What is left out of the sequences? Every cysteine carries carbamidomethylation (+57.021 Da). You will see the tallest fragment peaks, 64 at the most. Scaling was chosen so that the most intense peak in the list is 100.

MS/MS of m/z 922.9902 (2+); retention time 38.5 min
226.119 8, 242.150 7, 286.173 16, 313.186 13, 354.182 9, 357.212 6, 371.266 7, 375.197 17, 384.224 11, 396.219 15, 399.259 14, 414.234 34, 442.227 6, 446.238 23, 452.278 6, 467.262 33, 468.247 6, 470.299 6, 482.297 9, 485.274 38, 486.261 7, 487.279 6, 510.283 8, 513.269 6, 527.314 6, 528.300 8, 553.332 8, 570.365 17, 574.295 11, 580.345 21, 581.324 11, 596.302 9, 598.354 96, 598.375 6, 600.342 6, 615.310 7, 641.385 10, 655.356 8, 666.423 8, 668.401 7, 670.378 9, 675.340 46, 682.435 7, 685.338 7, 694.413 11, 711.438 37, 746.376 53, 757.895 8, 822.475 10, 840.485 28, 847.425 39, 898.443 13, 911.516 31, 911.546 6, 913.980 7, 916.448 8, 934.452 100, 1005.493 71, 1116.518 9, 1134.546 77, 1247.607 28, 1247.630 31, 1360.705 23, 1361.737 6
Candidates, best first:
- AQITALLEASTATQAEAR (prob. 99%)
Modifications: none
Calculated monoisotopic mass: 1843.9640 Da
Error: +1.0 ppm
Intensity explained: 78%
Neutral mass: 1843.966 Da
Residues whose order the peaks leave open: A1-I3, E16-R18
Assignments:
242.150  internal-QI
286.173  internal-ITA
313.186  b3
375.197  y3
396.219  b4-H2O
399.259  internal-ITAL
414.234  b4
446.238  y4
467.262  b5-H2O
468.247  b5-NH3
485.274  b5
574.295  y5
580.345  b6-H2O
581.324  b6-NH3
598.354  b6
615.310  y12-H2O++
675.340  y6
694.413  b7-NH3
711.438  b7
746.376  y7
757.895  y15-H2O++
822.475  b8-H2O
840.485  b8
847.425  y8
911.516  b9
913.980  precursor-H2O++
916.448  y9-H2O
934.452  y9
1005.493  y10
1116.518  y11-H2O
1134.546  y11
1247.630  y12
1360.705  y13

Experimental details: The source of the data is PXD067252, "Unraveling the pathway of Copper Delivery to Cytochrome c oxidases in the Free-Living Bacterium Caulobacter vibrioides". Species sampled: Caulobacter vibrioides NA1000. Sample details: strain: NA1000; material: whole cells. Proteins were cut into peptides with trypsin. What were the spectra measured on? timsTOF Pro.